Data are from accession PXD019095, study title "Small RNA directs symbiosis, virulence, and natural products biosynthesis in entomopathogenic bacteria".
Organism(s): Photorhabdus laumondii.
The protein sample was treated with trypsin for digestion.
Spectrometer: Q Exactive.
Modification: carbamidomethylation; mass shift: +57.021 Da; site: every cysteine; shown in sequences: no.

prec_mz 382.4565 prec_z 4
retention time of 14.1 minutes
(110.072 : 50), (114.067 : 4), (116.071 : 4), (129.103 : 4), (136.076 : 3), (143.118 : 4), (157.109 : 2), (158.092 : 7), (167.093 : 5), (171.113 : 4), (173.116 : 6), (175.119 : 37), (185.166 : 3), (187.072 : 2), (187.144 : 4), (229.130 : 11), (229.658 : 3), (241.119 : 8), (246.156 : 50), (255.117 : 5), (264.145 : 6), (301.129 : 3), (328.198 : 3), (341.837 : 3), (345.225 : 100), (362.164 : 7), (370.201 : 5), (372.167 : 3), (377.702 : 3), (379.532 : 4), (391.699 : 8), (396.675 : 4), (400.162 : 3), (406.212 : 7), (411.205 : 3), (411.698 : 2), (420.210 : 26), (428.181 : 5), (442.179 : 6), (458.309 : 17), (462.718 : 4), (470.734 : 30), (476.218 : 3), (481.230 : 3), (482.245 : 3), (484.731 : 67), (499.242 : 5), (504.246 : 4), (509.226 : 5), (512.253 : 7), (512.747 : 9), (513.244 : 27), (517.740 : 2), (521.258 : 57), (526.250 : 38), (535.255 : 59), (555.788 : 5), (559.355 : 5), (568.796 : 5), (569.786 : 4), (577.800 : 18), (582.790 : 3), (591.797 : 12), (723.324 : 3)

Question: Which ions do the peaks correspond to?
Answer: y3 345.225, b9 2+ 484.731, b10 2+ 535.255, y2 246.156, b10-H2O 2+ 526.250, y1 175.119, b8 2+ 420.210, y4 458.309, b11 2+ 591.797, y2-NH3 229.130, b7 2+ 391.699, y1-NH3 158.092, y3 2+ 173.116, y5 559.355, VA internal 171.113, VA-CO internal 143.118, b11-H2O 2+ 582.790, b8-H2O 2+ 411.205, y3-NH3 328.198, y4 2+ 229.658, b4-NH3 482.245, b9-NH3 2+ 476.218, b8-NH3 2+ 411.698, EG internal 187.072, y1-H2O 157.109

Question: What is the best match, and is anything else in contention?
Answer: REGRPGEGETLVAR 99%